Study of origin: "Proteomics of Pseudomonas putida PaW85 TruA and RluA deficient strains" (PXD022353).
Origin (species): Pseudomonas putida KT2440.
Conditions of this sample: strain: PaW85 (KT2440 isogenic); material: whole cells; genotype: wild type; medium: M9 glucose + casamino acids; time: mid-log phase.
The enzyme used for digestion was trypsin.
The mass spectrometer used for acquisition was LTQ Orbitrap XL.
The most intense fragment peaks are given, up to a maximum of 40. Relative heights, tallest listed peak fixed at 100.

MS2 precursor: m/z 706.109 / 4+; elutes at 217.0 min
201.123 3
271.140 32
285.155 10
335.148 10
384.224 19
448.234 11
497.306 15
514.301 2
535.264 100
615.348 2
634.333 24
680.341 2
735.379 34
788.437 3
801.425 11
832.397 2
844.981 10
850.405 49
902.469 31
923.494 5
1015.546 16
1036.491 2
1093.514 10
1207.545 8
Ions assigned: 335.148 is y2 +C(+57.02)R, 448.234 is y3 +I, 535.264 is y4 +S, 634.333 is y5 +V, 735.379 is y6 +T, 850.405 is y7 +D, 1036.491 is y8 +W, 1093.514 is y9 +G, 1207.545 is y10 +N, 271.140 is b3 +AAQ, 384.224 is b4 +L, 497.306 is b5 +L, 832.397 is y7-H2O, 923.494 is b10-H2O, 201.123 is TV internal
Sequence: AAQLLTNAGTLASTVTTNGWDTVSIC(+57.02)R
Confidence in the match: 0.90
Could also be: n/a
PTMs: carbamidomethylation on C26
Theoretical neutral mass: 2820.4076 Da
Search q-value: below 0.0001
Organism: Pseudomonas putida
Precursor neutral mass: 2820.407 Da